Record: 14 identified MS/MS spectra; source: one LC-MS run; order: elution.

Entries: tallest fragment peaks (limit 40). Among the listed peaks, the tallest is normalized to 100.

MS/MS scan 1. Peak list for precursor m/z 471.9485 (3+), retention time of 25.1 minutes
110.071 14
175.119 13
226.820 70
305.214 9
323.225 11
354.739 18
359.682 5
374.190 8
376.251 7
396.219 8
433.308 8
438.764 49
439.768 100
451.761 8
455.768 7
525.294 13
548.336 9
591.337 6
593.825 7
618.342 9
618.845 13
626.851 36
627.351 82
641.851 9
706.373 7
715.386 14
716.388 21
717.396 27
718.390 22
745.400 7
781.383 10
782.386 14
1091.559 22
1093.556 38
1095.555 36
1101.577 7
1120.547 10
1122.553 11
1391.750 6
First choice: [TMTpro]-AQSDK[TMTpro]TR
Assignment confidence: 90%
Mods: a TMTpro tag on the N-terminus and a TMTpro tag on K5
Measured neutral mass: 1412.824 Da
Peak identities:
m/z 175.119: y1 +R
m/z 354.739: y3++ +K[TMTpro]T
m/z 455.768: y5++ +SD
m/z 376.251: b1 +[TMTpro]-A
m/z 591.337: b3 +QS
m/z 706.373: b4 +D
m/z 305.214: cleaved tag

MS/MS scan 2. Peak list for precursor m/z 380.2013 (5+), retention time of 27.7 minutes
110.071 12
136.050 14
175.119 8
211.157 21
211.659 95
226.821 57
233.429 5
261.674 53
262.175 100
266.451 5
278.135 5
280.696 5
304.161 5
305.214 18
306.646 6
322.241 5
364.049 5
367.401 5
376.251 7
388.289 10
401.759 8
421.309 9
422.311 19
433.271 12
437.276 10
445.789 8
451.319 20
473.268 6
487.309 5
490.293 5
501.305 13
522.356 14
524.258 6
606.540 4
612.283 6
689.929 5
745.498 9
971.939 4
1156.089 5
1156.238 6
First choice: [TMTpro]-VRIEAQM[Oxidation]HGGGHER
Assignment confidence: 90%
Mods: a TMTpro tag on the N-terminus and oxidation on M7
Measured neutral mass: 1895.970 Da
Peak identities:
m/z 175.119: y1 +R
m/z 304.161: y2 +E
m/z 278.135: y5++ +GGH
m/z 612.283: y6 +G
m/z 306.646: y6++
m/z 280.696: b2++ +[TMTpro]-VR
m/z 401.759: b4++ +IE
m/z 437.276: b5++ +A
m/z 501.305: b6++ +Q
m/z 367.401: parent-CH4SO^5
m/z 110.071: immonium H
m/z 305.214: cleaved tag

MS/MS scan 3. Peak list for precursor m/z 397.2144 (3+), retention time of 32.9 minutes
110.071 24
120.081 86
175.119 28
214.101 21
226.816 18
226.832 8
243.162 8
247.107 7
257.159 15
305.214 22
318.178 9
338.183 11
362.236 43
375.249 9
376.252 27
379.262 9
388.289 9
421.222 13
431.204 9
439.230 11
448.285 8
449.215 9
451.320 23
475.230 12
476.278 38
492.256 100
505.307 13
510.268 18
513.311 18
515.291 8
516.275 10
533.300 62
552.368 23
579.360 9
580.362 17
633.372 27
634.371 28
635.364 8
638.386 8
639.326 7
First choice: [TMTpro]-GNGFATYR
Assignment confidence: 99%
Mods: a TMTpro tag on the N-terminus
Measured neutral mass: 1188.621 Da
Peak identities:
m/z 175.119: y1 +R
m/z 338.183: y2 +Y
m/z 439.230: y3 +T
m/z 510.268: y4 +A
m/z 362.236: b1 +[TMTpro]-G
m/z 476.278: b2 +N
m/z 533.300: b3 +G
m/z 421.222: y3-H2O
m/z 492.256: y4-H2O
m/z 639.326: y5-H2O
m/z 515.291: b3-H2O
m/z 516.275: b3-NH3
m/z 448.285: a2
m/z 505.307: a3
m/z 120.081: immonium F
m/z 305.214: cleaved tag

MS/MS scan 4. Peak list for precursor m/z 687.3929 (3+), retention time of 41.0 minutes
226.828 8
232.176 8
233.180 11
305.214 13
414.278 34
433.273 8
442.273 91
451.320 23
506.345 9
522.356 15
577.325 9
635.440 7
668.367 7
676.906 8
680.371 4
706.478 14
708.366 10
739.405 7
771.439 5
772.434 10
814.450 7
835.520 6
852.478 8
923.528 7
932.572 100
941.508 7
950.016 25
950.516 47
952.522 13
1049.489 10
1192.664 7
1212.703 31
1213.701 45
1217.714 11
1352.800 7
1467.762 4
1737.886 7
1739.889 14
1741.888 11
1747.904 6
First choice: [TMTpro]-QGSMPEDQK[TMTpro]K[TMTpro]
Assignment confidence: 90%
Mods: a TMTpro tag on the N-terminus, a TMTpro tag on K9 and a TMTpro tag on K10
Measured neutral mass: 2059.157 Da
Peak identities:
m/z 451.320: y1 +K[TMTpro]
m/z 506.345: y3++ +QK[TMTpro]
m/z 1352.800: y6 +PED
m/z 676.906: y6++
m/z 814.450: y9++ +GSM
m/z 433.273: b1 +[TMTpro]-Q
m/z 577.325: b3 +GS
m/z 708.366: b4 +M
m/z 1049.489: b7 +PED
m/z 680.371: a4
m/z 305.214: cleaved tag

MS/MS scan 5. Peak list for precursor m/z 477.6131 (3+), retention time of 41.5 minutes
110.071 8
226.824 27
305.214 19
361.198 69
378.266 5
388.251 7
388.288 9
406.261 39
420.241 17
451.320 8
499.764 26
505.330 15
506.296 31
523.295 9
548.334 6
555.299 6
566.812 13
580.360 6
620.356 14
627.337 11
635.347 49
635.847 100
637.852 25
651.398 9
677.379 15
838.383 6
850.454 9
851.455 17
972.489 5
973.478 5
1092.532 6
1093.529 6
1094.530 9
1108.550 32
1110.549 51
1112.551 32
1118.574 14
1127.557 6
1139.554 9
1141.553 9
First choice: [TMTpro]-DGFRAEK[TMTpro]
Assignment confidence: 90%
Mods: a TMTpro tag on the N-terminus and a TMTpro tag on K7
Measured neutral mass: 1429.817 Da
Peak identities:
m/z 451.320: y1 +K[TMTpro]
m/z 580.360: y2 +E
m/z 651.398: y3 +A
m/z 506.296: y6++ +GFR
m/z 420.241: b1 +[TMTpro]-D
m/z 851.455: b5
m/z 305.214: cleaved tag

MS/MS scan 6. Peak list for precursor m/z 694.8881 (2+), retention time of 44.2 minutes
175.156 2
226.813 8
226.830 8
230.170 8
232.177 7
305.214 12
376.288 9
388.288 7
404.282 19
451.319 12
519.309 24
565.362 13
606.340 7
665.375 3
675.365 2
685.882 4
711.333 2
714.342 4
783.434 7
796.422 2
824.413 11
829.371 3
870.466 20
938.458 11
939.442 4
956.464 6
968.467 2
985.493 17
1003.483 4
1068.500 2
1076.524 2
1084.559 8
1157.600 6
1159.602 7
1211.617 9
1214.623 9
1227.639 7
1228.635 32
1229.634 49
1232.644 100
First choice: [TMTpro]-VDSSMNK[TMTpro]
Assignment confidence: 99%
Mods: a TMTpro tag on the N-terminus and a TMTpro tag on K7
Measured neutral mass: 1387.762 Da
Peak identities:
m/z 451.319: y1 +K[TMTpro]
m/z 565.362: y2 +N
m/z 783.434: y4 +SM
m/z 870.466: y5 +S
m/z 985.493: y6 +D
m/z 404.282: b1 +[TMTpro]-V
m/z 519.309: b2 +D
m/z 606.340: b3 +S
m/z 824.413: b5 +SM
m/z 938.458: b6 +N
m/z 968.467: y6-NH3
m/z 675.365: b4-H2O
m/z 376.288: a1
m/z 796.422: a5
m/z 685.882: parent-H2O++
m/z 305.214: cleaved tag

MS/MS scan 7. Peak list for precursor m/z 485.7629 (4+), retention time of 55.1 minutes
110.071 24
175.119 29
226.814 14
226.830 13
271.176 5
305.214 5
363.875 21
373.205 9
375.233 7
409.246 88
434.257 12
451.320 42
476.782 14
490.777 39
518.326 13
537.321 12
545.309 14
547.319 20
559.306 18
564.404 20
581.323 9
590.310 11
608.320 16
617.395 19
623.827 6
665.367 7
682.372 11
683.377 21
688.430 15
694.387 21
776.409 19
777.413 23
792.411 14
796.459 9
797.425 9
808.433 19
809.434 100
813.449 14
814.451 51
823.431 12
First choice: [TMTpro]-RAGLDYHEFTAVTR
Assignment confidence: 99%
Mods: a TMTpro tag on the N-terminus
Measured neutral mass: 1939.022 Da
Peak identities:
m/z 175.119: y1 +R
m/z 375.233: y3 +VT
m/z 547.319: y5 +TA
m/z 694.387: y6 +F
m/z 823.431: y7 +E
m/z 409.246: b5++
m/z 490.777: b6++ +Y
m/z 559.306: b7++ +H
m/z 373.205: b7+++
m/z 623.827: b8++ +E
m/z 110.071: immonium H
m/z 305.214: cleaved tag

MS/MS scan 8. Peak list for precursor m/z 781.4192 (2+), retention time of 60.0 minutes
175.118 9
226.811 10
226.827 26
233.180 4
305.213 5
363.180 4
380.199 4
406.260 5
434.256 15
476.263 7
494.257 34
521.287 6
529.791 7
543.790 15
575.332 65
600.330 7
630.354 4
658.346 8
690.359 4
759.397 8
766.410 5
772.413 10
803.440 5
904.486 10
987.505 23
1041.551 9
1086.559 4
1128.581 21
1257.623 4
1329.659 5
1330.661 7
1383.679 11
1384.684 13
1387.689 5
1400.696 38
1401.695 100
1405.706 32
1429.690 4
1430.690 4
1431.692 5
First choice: [TMTpro]-ESHTIDVLMGR
Assignment confidence: 99%
Mods: a TMTpro tag on the N-terminus
Measured neutral mass: 1560.824 Da
Peak identities:
m/z 175.118: y1 +R
m/z 363.180: y3 +MG
m/z 476.263: y4 +L
m/z 575.332: y5 +V
m/z 690.359: y6 +D
m/z 803.440: y7 +I
m/z 904.486: y8 +T
m/z 1041.551: y9 +H
m/z 1128.581: y10 +S
m/z 434.256: b1 +[TMTpro]-E
m/z 521.287: b2 +S
m/z 658.346: b3 +H
m/z 759.397: b4 +T
m/z 987.505: b6 +ID
m/z 494.257: b6++
m/z 543.790: b7++ +V
m/z 600.330: b8++ +L
m/z 406.260: a1
m/z 630.354: a3
m/z 772.413: parent-H2O++
m/z 305.213: cleaved tag

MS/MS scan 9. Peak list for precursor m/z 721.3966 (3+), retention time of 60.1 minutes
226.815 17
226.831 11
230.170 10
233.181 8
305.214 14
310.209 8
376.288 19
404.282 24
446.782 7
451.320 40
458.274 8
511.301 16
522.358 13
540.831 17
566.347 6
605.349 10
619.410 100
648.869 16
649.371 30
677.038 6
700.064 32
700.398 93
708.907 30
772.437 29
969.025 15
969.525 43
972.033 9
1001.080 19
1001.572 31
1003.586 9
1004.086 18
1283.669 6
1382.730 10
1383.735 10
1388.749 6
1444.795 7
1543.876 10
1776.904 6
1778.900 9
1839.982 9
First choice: [TMTpro]-VM[Oxidation]LQAYDEGRLDK[TMTpro]
Assignment confidence: 90%
Mods: a TMTpro tag on the N-terminus, oxidation on M2 and a TMTpro tag on K13
Measured neutral mass: 2161.168 Da
Peak identities:
m/z 451.320: y1 +K[TMTpro]
m/z 566.347: y2 +D
m/z 446.782: y5++ +GRL
m/z 511.301: y6++ +E
m/z 404.282: b1 +[TMTpro]-V
m/z 1003.586: y6-H2O
m/z 376.288: a1
m/z 700.064: parent-CH4SO+++
m/z 305.214: cleaved tag

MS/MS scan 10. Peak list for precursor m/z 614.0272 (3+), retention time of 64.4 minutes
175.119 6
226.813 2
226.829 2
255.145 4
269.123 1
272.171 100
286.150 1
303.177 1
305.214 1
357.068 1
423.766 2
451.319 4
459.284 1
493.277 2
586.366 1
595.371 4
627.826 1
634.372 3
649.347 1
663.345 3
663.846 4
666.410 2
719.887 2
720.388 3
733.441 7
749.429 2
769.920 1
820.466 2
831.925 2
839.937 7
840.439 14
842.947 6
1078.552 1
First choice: [TMTpro]-TDLVIAGEAAGSK[TMTpro]
Assignment confidence: 90%
Mods: a TMTpro tag on the N-terminus and a TMTpro tag on K13
Measured neutral mass: 1839.060 Da
Peak identities:
m/z 451.319: y1 +K[TMTpro]
m/z 595.371: y3 +GS
m/z 666.410: y4 +A
m/z 634.372: b3 +[TMTpro]-TDL
m/z 733.441: b4 +V
m/z 305.214: cleaved tag
Looks chimeric with: [TMTpro]-GMIREEAYALVQR/3 at m/z 614.01, with y1 175.119, y2 303.177, b2 493.277, y5 586.366, y6 749.429, y7 820.466, y9 1078.552

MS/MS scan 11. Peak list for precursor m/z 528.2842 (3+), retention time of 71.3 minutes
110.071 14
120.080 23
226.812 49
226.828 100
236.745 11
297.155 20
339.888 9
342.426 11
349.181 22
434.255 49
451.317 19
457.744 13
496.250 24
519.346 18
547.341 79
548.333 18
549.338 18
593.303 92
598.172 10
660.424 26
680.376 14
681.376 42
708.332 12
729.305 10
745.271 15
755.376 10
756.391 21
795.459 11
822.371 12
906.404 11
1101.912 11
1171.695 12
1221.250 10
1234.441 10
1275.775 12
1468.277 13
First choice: [TMTpro]-ELLTNDPFSSR
Assignment confidence: 99%
Mods: a TMTpro tag on the N-terminus
Measured neutral mass: 1581.831 Da
Peak identities:
m/z 349.181: y3 +SSR
m/z 496.250: y4 +F
m/z 593.303: y5 +P
m/z 297.155: y5++
m/z 708.332: y6 +D
m/z 822.371: y7 +N
m/z 434.255: b1 +[TMTpro]-E
m/z 547.341: b2 +L
m/z 660.424: b3 +L
m/z 519.346: a2
m/z 120.080: immonium F

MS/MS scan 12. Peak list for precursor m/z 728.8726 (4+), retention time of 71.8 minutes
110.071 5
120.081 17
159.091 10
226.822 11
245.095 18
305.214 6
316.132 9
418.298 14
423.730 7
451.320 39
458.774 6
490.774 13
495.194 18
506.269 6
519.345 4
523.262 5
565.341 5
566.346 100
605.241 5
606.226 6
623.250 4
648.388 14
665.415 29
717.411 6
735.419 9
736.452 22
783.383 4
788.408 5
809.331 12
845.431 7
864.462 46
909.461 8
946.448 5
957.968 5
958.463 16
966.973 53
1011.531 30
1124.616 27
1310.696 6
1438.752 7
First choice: [TMTpro]-ITESEFLWQHNQDPM[Oxidation]AVDK[TMTpro]
Assignment confidence: 99%
Mods: a TMTpro tag on the N-terminus, oxidation on M15 and a TMTpro tag on K19
Measured neutral mass: 2911.461 Da
Peak identities:
m/z 451.320: y1 +K[TMTpro]
m/z 566.346: y2 +D
m/z 665.415: y3 +V
m/z 736.452: y4 +A
m/z 490.774: y6++ +PM[Oxidation]
m/z 418.298: b1 +[TMTpro]-I
m/z 519.345: b2 +T
m/z 648.388: b3 +E
m/z 735.419: b4 +S
m/z 864.462: b5 +E
m/z 1011.531: b6 +F
m/z 1124.616: b7 +L
m/z 1310.696: b8 +W
m/z 1438.752: b9 +Q
m/z 788.408: b10++ +H
m/z 845.431: b11++ +N
m/z 909.461: b12++ +Q
m/z 966.973: b13++ +D
m/z 458.774: y6-CH4SO++
m/z 717.411: b4-H2O
m/z 957.968: b13-H2O++
m/z 958.463: b13-NH3++
m/z 245.095: internal PM[Oxidation]
m/z 316.132: internal PM[Oxidation]A
m/z 495.194: internal HNQD
m/z 110.071: immonium H
m/z 120.081: immonium F
m/z 159.091: immonium W
m/z 305.214: cleaved tag

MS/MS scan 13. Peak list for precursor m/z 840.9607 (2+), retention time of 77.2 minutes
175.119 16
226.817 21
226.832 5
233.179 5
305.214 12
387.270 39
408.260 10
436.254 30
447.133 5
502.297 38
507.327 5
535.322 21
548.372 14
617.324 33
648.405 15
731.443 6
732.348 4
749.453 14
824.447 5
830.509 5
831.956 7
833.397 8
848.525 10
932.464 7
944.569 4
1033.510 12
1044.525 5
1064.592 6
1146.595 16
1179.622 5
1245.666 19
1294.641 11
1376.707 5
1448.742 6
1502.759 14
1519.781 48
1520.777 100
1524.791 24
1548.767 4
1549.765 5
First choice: [TMTpro]-MVLTVTDDDLVR
Assignment confidence: 99%
Mods: a TMTpro tag on the N-terminus
Measured neutral mass: 1679.907 Da
Peak identities:
m/z 175.119: y1 +R
m/z 387.270: y3 +LV
m/z 502.297: y4 +D
m/z 617.324: y5 +D
m/z 732.348: y6 +D
m/z 833.397: y7 +T
m/z 932.464: y8 +V
m/z 1033.510: y9 +T
m/z 1146.595: y10 +L
m/z 1245.666: y11 +V
m/z 436.254: b1 +[TMTpro]-M
m/z 535.322: b2 +V
m/z 648.405: b3 +L
m/z 749.453: b4 +T
m/z 848.525: b5 +V
m/z 1064.592: b7 +TD
m/z 1179.622: b8 +D
m/z 1294.641: b9 +D
m/z 731.443: b4-H2O
m/z 830.509: b5-H2O
m/z 408.260: a1
m/z 507.327: a2
m/z 831.956: parent-H2O++
m/z 447.133: internal TDDD
m/z 305.214: cleaved tag

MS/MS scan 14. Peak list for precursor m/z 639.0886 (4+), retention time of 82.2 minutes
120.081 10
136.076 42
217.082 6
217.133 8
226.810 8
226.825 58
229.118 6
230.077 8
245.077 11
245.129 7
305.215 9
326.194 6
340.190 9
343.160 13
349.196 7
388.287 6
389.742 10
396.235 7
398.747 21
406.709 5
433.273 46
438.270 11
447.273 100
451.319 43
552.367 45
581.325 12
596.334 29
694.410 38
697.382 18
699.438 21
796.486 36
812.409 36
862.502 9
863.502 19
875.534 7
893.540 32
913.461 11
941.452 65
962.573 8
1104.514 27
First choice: [TMTpro]-QYTDEYLDNITPPFTK[TMTpro]
Assignment confidence: 99%
Mods: a TMTpro tag on the N-terminus and a TMTpro tag on K16
Measured neutral mass: 2552.325 Da
Peak identities:
m/z 451.319: y1 +K[TMTpro]
m/z 552.367: y2 +T
m/z 699.438: y3 +F
m/z 796.486: y4 +P
m/z 398.747: y4++
m/z 893.540: y5 +P
m/z 447.273: y5++
m/z 433.273: b1 +[TMTpro]-Q
m/z 596.334: b2 +Y
m/z 697.382: b3 +T
m/z 812.409: b4 +D
m/z 941.452: b5 +E
m/z 1104.514: b6 +Y
m/z 389.742: y4-H2O++
m/z 875.534: y5-H2O
m/z 438.270: y5-H2O++
m/z 913.461: a5
m/z 217.082: internal TD
m/z 217.133: internal PF-CO
m/z 229.118: internal LD
m/z 230.077: internal DN
m/z 245.077: internal DE
m/z 245.129: internal PF
m/z 343.160: internal LDN
m/z 120.081: immonium F
m/z 136.076: immonium Y
m/z 305.215: cleaved tag

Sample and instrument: Peptides were produced with trypsin as the protease. Spectra were acquired on Orbitrap Fusion Lumos.